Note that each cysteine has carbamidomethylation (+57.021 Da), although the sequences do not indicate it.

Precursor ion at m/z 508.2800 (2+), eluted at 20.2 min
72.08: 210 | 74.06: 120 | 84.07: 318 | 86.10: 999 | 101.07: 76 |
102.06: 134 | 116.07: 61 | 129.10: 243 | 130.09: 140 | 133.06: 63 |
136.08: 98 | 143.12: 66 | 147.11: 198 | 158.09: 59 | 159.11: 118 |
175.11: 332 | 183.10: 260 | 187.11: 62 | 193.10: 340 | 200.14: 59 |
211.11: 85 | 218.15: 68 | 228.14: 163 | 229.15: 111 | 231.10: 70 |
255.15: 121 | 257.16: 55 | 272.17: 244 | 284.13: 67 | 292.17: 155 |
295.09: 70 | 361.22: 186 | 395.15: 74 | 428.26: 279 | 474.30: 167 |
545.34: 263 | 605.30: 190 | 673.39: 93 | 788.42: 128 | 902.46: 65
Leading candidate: LNDQALSVR (prob. 0.99)
Chemical formula: C42H74N14O15; Mass error: -0.4 ppm; Backbone bonds with an ion: 6 of 8; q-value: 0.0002; From protein: UvrABC system protein A (uvrA, P63384); Organism: Streptococcus pneumoniae
Assignments:
Imm-V	72.08
Imm-L/I	86.10
Imm-Q	101.07
y_1-NH3	158.09
a_2	200.14
b_2-NH3	211.11
b_2	228.14
y_2-NH3	257.16
y_3	361.22
y_4	474.30
y_5	545.34
y_6	673.39
y_7	788.42
y_8	902.46

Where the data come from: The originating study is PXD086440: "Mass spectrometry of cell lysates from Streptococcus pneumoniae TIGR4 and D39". Species listed for the study: Streptococcus pneumoniae TIGR4 and Streptococcus pneumoniae D39. Experimental condition: strain: TIGR4; genotype: wild type; material: cell lysate; extract: size-exclusion fractions 4-5, >10 kDa, SDS-PAGE band. The digestion used trypsin. Recorded on Q Exactive HF.